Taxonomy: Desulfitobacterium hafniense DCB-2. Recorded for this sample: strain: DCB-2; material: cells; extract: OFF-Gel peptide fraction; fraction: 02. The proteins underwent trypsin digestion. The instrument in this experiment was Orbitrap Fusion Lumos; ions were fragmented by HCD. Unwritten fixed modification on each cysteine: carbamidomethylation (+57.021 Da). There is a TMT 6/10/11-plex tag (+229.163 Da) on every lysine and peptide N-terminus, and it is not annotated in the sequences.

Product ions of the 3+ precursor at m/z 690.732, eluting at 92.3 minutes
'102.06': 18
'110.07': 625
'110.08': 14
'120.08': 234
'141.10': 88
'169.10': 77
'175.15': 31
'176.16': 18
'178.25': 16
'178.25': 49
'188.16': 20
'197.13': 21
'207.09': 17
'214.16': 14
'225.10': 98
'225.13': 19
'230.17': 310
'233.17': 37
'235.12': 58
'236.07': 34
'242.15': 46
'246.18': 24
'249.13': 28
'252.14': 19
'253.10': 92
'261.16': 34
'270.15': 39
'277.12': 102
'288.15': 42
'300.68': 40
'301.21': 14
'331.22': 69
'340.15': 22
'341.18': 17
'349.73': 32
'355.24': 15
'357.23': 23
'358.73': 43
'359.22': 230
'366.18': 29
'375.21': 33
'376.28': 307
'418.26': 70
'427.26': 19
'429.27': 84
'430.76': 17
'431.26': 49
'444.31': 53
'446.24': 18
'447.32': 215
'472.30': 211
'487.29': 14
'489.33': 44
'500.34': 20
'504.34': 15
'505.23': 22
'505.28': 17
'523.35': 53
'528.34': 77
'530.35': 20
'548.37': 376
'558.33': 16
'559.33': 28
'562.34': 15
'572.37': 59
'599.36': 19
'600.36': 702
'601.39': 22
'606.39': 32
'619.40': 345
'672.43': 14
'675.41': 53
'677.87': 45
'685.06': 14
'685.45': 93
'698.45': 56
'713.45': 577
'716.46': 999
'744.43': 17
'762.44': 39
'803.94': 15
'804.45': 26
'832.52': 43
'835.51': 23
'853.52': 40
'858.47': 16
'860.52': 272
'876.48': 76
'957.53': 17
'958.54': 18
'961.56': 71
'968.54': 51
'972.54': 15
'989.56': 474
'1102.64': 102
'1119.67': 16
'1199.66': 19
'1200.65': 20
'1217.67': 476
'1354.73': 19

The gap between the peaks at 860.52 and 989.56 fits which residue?
The gap is 129.04, which matches glutamate (E), residue mass 129.04.

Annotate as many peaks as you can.
376.28 is y1; 447.32 is y2; 548.37 is y3; 619.40 is y4; 716.46 is y5; 358.73 is y5++; 853.52 is y6; 427.26 is y6++; 968.54 is y7; 359.22 is b1; 472.30 is b2; 600.36 is b3; 713.45 is b4; 860.52 is b5; 989.56 is b6; 1102.64 is b7; 1217.67 is b8; 1354.73 is b9; 677.87 is b9++; 530.35 is y3-H2O; 601.39 is y4-H2O; 698.45 is y5-H2O; 349.73 is y5-H2O++; 835.51 is y6-H2O; 418.26 is y6-H2O++; 972.54 is b6-NH3; 1199.66 is b8-H2O; 1200.65 is b8-NH3; 331.22 is a1; 444.31 is a2; 572.37 is a3; 685.45 is a4; 832.52 is a5; 961.56 is a6; 141.10 is internal-PA-CO; 169.10 is internal-PA; 214.16 is internal-IQ-CO; 225.10 is internal-DH-CO; 233.17 is internal-IF-CO; 235.12 is internal-HP; 242.15 is internal-IQ; 249.13 is internal-FE-CO; 252.14 is internal-PAT-H2O; 253.10 is internal-DH; 261.16 is internal-IF; 270.15 is internal-PAT; 277.12 is internal-FE; 341.18 is internal-PATA; 355.24 is internal-IQI; 366.18 is internal-IDH; 505.23 is internal-FEID; 102.06 is Imm-E; 110.07 is Imm-H; 120.08 is Imm-F; 230.17 is tag ion

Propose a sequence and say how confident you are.
EIQIFEIDHPATAK
Reliability: 99%